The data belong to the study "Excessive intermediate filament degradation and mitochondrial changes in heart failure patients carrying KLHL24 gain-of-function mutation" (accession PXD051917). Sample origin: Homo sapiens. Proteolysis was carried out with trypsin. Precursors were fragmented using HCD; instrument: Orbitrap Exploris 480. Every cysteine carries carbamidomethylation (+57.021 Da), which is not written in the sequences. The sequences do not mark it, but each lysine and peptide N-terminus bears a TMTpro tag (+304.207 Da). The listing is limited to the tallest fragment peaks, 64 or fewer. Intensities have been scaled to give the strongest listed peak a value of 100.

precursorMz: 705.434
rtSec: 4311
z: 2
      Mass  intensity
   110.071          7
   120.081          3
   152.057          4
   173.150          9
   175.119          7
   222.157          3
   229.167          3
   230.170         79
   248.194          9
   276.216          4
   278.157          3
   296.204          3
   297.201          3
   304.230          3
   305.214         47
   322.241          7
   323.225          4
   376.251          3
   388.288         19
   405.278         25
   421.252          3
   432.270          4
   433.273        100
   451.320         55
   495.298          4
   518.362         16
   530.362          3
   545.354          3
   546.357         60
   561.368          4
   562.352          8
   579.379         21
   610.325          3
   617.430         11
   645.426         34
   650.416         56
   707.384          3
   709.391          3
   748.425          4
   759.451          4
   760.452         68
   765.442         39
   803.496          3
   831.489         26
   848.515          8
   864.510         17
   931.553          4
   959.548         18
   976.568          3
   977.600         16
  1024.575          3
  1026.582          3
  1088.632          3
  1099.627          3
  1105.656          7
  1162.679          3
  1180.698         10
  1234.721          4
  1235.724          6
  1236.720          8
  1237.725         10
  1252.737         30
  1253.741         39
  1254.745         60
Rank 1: QLVDAQK (almost certain, 99%)
Modifications: only the fixed ones
Explained intensity: 61%
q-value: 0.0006
Protein's organism: Homo sapiens
Observed mass: 1408.853 Da
Order not fixed by the main ion series: none
Assigned peaks: intact tag 305.214; a1 405.278; b1 433.273; y1 451.320; a2 518.362; b2 546.357; y2-18 561.368; y2-17 562.352; y2 579.379; a3 617.430; b3 645.426; y3 650.416; b4 760.452; y4 765.442; a5 803.496; b5 831.489; y5 864.510; a6 931.553; b6 959.548; y6 977.600